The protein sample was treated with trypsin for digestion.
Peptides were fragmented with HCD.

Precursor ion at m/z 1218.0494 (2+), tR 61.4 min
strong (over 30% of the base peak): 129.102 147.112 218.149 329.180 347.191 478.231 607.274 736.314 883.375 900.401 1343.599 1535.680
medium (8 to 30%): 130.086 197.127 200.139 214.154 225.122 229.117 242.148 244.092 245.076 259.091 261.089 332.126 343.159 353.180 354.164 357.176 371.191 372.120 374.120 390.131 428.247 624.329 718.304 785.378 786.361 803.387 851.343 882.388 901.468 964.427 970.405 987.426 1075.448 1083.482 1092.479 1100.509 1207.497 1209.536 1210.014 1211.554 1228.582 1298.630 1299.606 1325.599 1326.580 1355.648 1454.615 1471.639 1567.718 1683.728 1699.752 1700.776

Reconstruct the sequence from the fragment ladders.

Neutral precursor mass: 2434.084 Da, from m/z 1218.0494 at charge 2+.

Starting from water plus a proton (19.018), the y series reads from the C-terminus:
y1 147.112: +128.094 = K
y2 218.149: +71.037 = A
y3 347.191: +129.042 = E
y4 478.231: +131.040 = M
y5 607.274: +129.043 = E
y6 736.314: +129.040 = E
y7 851.343: +115.029 = D
y8 964.427: +113.084 = L/I
y9 1092.479: +128.052 = Q
y10 1207.497: +115.018 = D
y(n) 1535.680: +328.183 = an open gap
Mass difference, last y ion to MH+: 899.41 = an open gap

b series from the N-terminal end, starting value H+ (1.007):
b2 242.148: +241.141 = a gap, perhaps L/I + Q
b3 371.191: +129.043 = E
b(n) 785.378: +414.187 = an open gap
b(n) 900.401: +115.023 = perhaps D
b(n) 987.426: +87.025 = S
b(n) 1100.509: +113.083 = L/I
b(n) 1228.582: +128.073 = Q
b(n) 1343.599: +115.017 = D
b(n) 1471.639: +128.040 = Q
b(n) 1699.752: +228.113 = a gap, perhaps D + L/I, or E + V, or M + P

So far the sequence reads [241.141]E[414.187][115.023]SLQDQLDEEMEAK, with masses in place of the unread parts. I and L are not distinguished.

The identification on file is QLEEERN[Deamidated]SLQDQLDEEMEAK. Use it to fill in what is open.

241.141 Da is QL, whose residues add up to 241.143.
414.187 Da is EER, whose residues add up to 414.186.
115.023 Da is N[Deamidated], whose residues add up to 115.027.
Peptide mass: 2434.081 Da (calculated).

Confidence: near certain
Identified fragments:
147.112	y1+
218.149	y2+
347.191	y3+
478.231	y4+
607.274	y5+
736.314	y6+
851.343	y7+
964.427	y8+
1092.479	y9+
1207.497	y10+
1535.680	y13+
242.148	b2+
371.191	b3+
785.378	b6+
900.401	b7+
987.426	b8+
1100.509	b9+
1228.582	b10+
1343.599	b11+
1471.639	b12+
1699.752	b14+
129.102	y1-H2O+
130.086	y1-NH3+
200.139	y2-H2O+
329.180	y3-H2O+
718.304	y6-H2O+
1075.448	y9-NH3+
225.122	b2-NH3+
353.180	b3-H2O+
354.164	b3-NH3+
882.388	b7-H2O+
883.375	b7-NH3+
970.405	b8-NH3+
1083.482	b9-NH3+
1211.554	b10-NH3+
1325.599	b11-H2O+
1326.580	b11-NH3+
1454.615	b12-NH3+
1567.718	b13-NH3+
214.154	a2+
1209.536	prec-NH3++
229.117	int. LD
244.092	int. QD
245.076	int. DE
259.091	int. EE
261.089	int. EM
332.126	int. MEA
357.176	int. LQD
372.120	int. EEM-H2O
374.120	int. DEE
390.131	int. EEM